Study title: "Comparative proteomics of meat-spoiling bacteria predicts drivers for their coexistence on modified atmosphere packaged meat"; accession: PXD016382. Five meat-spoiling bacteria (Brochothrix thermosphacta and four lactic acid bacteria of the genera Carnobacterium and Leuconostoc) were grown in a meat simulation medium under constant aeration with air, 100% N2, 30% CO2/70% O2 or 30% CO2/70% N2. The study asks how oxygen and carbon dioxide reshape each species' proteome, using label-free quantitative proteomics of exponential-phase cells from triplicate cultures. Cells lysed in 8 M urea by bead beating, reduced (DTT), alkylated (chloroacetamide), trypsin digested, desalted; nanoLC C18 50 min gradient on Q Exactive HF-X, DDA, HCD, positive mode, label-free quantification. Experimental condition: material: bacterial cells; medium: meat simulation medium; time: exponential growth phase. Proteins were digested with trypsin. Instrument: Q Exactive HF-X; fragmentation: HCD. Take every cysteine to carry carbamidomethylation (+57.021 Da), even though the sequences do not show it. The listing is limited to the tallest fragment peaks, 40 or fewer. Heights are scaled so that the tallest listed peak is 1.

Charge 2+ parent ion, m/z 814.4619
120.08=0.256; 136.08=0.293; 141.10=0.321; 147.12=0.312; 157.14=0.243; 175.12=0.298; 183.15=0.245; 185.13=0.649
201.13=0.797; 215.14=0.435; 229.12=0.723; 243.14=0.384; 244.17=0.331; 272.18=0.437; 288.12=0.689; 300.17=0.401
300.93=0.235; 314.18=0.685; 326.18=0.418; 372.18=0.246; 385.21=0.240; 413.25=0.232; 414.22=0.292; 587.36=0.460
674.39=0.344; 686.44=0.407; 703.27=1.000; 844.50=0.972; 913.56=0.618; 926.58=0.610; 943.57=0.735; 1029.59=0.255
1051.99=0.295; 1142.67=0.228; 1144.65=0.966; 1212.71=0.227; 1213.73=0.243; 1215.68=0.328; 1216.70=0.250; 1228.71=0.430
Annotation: none made
Putative IDs: unidentified
Observed mass: 1626.909 Da